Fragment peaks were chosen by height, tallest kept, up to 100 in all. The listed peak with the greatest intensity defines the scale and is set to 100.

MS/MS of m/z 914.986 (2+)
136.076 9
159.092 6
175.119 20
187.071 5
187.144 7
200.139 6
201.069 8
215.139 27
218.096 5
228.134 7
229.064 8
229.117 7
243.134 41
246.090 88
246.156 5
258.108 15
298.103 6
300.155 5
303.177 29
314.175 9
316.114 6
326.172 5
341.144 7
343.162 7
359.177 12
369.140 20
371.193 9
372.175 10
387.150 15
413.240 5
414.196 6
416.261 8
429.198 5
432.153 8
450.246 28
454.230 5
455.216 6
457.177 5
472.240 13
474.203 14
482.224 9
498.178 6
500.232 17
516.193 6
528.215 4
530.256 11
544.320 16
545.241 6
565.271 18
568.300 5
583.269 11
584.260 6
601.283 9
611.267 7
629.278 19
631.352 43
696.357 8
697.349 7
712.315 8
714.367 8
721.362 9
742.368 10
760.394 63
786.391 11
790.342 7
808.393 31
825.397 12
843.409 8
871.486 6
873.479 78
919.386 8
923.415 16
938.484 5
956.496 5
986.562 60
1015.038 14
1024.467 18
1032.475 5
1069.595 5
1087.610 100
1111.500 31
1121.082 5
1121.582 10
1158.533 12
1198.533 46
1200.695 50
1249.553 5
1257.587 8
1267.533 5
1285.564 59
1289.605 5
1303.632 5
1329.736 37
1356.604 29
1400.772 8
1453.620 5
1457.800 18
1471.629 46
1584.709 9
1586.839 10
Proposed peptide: LEEGAELTLLESGAIGAR
Probability correct: 99%
PTMs: none; Elemental formula: C78H133N21O29; Share of listed intensity explained: 50%; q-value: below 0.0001; Protein: SufBD protein (Pden_3967, A1B939); Species: Paracoccus denitrificans; Residues the ladder does not order: L1-E2, G13-A14
Annotation: y11 (1087.610); y9 (873.479); y8 (760.394); y10 (986.562); y12 (1200.695); y7 (631.352); b2 (243.134); y13 (1329.736); y3 (303.177); a2 (215.139); y1 (175.119); b6 (629.278); y15 (1457.800); b5 (500.232); y6 (544.320); int(EEGA) (387.150); int(EGA) (258.108); a5 (472.240); b8-H2O (825.397); y16 (1586.839); b3 (372.175); b7 (742.368); int(GAEL) (371.193); b5-H2O (482.224); a6 (601.283); b8 (843.409); y14 (1400.772); y4 (416.261); a7 (714.367); b6-H2O (611.267); int(EEG-H2O) (298.103); int(EEG) (316.114); b4 (429.198); int(EG) (187.071); y2 (246.156); b9-H2O (938.484); b9 (956.496)
Likely also present: MNIDASSSTDSGVDFGAR (2+), giving b2 (246.090); b3 (359.177); y4 (450.246); b4 (474.203); b5 (545.241); y5 (565.271); y7 (721.362); y8 (808.393); y9 (923.415); y10 (1024.467); y11 (1111.500); y12 (1198.533); y13 (1285.564); y14 (1356.604); y15 (1471.629); y16 (1584.709)

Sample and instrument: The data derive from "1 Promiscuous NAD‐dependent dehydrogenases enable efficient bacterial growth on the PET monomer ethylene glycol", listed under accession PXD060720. This one is from Paracoccus denitrificans SD1. Sample conditions: material: cells. The digest was prepared with trypsin. Fragmentation was carried out by HCD, with Orbitrap Exploris 480 as the instrument.